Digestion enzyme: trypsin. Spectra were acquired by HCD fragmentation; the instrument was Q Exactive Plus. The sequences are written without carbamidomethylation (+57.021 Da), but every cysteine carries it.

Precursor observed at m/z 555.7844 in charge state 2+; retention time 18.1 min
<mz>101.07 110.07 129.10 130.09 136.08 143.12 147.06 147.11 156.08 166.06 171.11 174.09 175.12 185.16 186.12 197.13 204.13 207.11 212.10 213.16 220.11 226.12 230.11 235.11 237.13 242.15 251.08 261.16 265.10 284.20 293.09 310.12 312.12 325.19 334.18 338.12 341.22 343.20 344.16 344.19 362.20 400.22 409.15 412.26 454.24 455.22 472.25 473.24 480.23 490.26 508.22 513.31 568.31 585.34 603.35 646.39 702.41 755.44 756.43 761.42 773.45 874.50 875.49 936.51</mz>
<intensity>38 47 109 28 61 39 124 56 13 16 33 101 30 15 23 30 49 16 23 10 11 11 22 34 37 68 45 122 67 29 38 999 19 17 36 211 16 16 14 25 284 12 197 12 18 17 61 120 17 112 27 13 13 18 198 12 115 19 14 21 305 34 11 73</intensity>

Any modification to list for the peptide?
Yes, namely carbamylation on the N-terminus.

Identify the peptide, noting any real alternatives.
[+43.0058]-MYAVIQTGGK (prob. 0.90)

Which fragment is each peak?
147.11 → y1 +K
204.13 → y2 +G
261.16 → y3 +G
362.20 → y4 +T
490.26 → y5 +Q
603.35 → y6 +I
702.41 → y7 +V
773.45 → y8 +A
936.51 → y9 +Y
338.12 → b2 +[+43.0058]-MY
409.15 → b3 +A
508.22 → b4 +V
129.10 → y1-18
130.09 → y1-17
186.12 → y2-18
344.19 → y4-18
472.25 → y5-18
473.24 → y5-17
585.34 → y6-18
343.20 → y7-17^2+
755.44 → y8-18
756.43 → y8-17
147.06 → a1
310.12 → a2
480.23 → a4
143.12 → internal-AV-28
171.11 → internal-AV
185.16 → internal-VI-28
207.11 → internal-YA-28
212.10 → internal-QT-18
213.16 → internal-VI
230.11 → internal-QT
235.11 → internal-YA
242.15 → internal-IQ
284.20 → internal-AVI
334.18 → internal-YAV
341.22 → internal-VIQ
344.16 → internal-QTGG
400.22 → internal-IQTG
412.26 → internal-AVIQ
101.07 → immonium Q
136.08 → immonium Y

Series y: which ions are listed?
y1, y2, y3, y4, y5, y6, y7, y8 and y9.

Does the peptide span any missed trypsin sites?
No, none.

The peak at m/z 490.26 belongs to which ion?
mz=490.26; ion=y5; description=the last 5 residues (QTGGK), charge 1+

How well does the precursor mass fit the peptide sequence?
From the calculated m/z, 555.7842, an error of +0.3 ppm follows.